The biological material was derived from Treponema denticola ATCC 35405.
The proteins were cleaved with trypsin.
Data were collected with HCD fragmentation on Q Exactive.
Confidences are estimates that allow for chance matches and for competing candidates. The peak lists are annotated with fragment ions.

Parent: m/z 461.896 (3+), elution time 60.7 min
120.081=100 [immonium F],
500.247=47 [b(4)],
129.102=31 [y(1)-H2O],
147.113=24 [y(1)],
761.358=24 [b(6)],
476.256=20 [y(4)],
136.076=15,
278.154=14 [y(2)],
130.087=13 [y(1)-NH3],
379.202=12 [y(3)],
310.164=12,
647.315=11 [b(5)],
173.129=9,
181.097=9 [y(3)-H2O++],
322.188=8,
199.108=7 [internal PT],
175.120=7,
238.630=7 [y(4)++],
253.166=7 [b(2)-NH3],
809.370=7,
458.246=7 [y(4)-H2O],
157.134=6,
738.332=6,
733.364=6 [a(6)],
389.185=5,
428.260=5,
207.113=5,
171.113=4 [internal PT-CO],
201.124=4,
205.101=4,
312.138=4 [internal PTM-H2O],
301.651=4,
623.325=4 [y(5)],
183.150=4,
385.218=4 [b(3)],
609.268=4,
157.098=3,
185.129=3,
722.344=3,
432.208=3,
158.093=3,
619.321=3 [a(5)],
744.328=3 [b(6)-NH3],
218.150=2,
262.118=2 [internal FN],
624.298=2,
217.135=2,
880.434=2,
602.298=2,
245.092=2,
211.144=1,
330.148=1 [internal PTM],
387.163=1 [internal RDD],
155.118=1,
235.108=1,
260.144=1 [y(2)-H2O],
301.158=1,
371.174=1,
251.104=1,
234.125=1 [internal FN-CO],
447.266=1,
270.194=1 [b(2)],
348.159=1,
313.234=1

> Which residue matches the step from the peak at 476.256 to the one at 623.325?
The spacing comes out at 147.069. That corresponds to phenylalanine (F), residue mass 147.068.

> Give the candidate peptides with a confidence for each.
LRDDFNFPTMK
P(correct): 0.99

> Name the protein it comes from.
4-alpha-glucanotransferase (malQ, Q73JN0), residues 379 to 389.